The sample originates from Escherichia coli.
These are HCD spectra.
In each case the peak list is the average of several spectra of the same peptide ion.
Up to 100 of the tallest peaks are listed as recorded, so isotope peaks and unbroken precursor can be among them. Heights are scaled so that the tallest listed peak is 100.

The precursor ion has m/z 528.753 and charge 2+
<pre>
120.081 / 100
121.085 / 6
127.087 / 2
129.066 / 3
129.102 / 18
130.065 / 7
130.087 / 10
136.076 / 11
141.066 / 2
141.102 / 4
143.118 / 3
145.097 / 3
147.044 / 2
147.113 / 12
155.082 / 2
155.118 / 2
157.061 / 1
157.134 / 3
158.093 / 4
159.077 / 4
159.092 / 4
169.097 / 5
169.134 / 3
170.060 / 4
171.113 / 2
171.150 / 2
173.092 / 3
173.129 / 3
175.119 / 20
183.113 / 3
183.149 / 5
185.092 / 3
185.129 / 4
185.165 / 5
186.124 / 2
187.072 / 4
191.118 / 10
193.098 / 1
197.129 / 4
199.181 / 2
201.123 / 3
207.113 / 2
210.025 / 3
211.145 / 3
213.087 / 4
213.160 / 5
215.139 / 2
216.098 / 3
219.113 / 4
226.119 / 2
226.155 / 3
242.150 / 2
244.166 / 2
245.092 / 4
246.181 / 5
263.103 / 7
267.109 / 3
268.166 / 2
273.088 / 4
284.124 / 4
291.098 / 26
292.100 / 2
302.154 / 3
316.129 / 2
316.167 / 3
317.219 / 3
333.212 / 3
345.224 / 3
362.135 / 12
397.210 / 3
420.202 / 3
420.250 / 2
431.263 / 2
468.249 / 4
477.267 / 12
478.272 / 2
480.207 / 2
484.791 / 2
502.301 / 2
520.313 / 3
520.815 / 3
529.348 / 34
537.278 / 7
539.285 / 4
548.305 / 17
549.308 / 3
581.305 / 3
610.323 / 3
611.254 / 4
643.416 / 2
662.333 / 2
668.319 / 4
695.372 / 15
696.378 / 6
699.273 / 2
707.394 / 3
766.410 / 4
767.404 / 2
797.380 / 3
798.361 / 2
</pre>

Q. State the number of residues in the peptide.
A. Peptide length = 10 residues.

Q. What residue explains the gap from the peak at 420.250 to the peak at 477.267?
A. The residue mass of glycine (G) is 57.021, which matches the gap of 57.017.

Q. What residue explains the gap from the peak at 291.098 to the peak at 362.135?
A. A residue mass of 71.037, that of alanine (A), matches the observed gap of 71.037.

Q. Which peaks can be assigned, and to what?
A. 120.081 (imm F); 121.085 (imm F isotope); 129.066 (int. AG); 129.102 (y1-H2O); 130.087 (y1-NH3); 147.113 (y1); 191.118 (int. FA-CO); 216.098 (int. AGS); 219.113 (int. FA); 246.181 (y2); 263.103 (a2); 273.088 (b2-H2O); 291.098 (b2); 292.100 (b2 isotope); 333.212 (y3); 362.135 (b3); 420.250 (y4); 477.267 (y5); 478.272 (y5 isotope); 548.305 (y6); 549.308 (y6 isotope); 695.372 (y7); 696.378 (y7 isotope); 766.410 (y8); 767.404 (y8 isotope)

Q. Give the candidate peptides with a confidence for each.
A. [Formyl]-DFAFAGSSVK
Estimated confidence: almost certain, 99%

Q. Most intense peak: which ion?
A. That's imm F at m/z 120.081, in other words the immonium ion of phenylalanine.

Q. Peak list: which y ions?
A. y1, y2, y3, y4, y5, y6, y7 and y8.

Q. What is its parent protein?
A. Lysine/arginine/ornithine-binding periplasmic protein (argT, P09551), residues 199 to 208.